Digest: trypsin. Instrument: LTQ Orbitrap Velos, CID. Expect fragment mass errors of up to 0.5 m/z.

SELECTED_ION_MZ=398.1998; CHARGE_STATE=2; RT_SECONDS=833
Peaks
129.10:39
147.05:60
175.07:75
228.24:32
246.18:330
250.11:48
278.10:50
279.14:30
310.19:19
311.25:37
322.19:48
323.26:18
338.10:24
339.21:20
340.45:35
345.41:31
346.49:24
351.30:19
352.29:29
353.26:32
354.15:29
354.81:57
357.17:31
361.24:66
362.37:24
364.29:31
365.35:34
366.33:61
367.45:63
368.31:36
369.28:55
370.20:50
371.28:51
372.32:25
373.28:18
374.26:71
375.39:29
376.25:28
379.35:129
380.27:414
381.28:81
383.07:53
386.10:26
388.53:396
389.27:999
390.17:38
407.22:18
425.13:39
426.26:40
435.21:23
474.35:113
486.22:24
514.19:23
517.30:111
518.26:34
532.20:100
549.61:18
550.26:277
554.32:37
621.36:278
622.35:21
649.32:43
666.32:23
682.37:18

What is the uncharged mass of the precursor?
794.385 Da, obtained as 2 × (m/z − 1.00728).

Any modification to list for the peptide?
Yep: oxidation on M3.

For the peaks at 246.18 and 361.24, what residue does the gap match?
Delta = 115.06; match: aspartate (D) (residue mass 115.03).

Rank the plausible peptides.
1. SSM[Oxidation]IDVK: confident

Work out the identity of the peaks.
m/z 246.18: y2
m/z 361.24: y3
m/z 474.35: y4
m/z 621.36: y5
m/z 175.07: b2
m/z 322.19: b3
m/z 435.21: b4
m/z 550.26: b5
m/z 649.32: b6
m/z 129.10: y1-H2O
m/z 228.24: y2-H2O
m/z 532.20: b5-H2O
m/z 389.27: precursor-H2O 2+
m/z 622.35: y5 isotope